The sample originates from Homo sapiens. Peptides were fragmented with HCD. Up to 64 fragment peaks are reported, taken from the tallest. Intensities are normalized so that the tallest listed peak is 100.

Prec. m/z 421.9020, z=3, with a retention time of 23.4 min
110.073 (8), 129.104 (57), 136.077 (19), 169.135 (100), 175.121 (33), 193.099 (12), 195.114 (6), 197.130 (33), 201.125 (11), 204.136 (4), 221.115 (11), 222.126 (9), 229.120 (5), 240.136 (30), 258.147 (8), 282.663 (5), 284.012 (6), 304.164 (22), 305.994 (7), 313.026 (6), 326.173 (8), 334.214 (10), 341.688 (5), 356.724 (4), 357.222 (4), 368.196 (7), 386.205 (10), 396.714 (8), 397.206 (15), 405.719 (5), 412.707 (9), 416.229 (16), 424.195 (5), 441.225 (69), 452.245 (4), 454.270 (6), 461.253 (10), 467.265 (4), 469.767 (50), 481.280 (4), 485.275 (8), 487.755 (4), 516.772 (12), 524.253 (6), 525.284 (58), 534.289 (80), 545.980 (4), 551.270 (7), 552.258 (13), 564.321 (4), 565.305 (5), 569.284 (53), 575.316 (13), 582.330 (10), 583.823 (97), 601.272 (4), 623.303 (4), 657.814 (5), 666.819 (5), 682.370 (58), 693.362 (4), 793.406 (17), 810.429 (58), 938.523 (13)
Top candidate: PVEKQLQHER (very high)
Modifications: none
Precursor mass error: +8.7 ppm
Bond coverage: 9 of 9
From protein: Epidermal growth factor receptor kinase substrate 8-like protein 1 (EPS8L1, Q8TE68)
Protein positions: 439-448
Residues the ladder does not order: none
Peak identities: y1 at 175.121; y2 at 304.164; y3 at 441.225; y3 2+ at 221.115; y4 at 569.284; y5 at 682.370; y5 2+ at 341.688; y6 at 810.429; y6 2+ at 405.719; y7 at 938.523; y7 2+ at 469.767; y8 2+ at 534.289; y9 2+ at 583.823; b2 at 197.130; b3 at 326.173; b4 at 454.270; b5 at 582.330; y3-NH3 at 424.195; y4-H2O at 551.270; y4-NH3 at 552.258; y6-NH3 at 793.406; y6-H2O 2+ at 396.714; y6-NH3 2+ at 397.206; y7-NH3 2+ at 461.253; y8-H2O 2+ at 525.284; y9-NH3 2+ at 575.316; b5-H2O at 564.321; b5-NH3 at 565.305; b5-H2O 2+ at 282.663; a2 at 169.135; parent-NH3 3+ at 416.229; internal VE-CO at 201.125; internal VE at 229.120; internal EK-H2O at 240.136; internal EK at 258.147; internal EKQ-H2O at 368.196; internal EKQ at 386.205; internal VEKQ at 485.275; imm. H at 110.073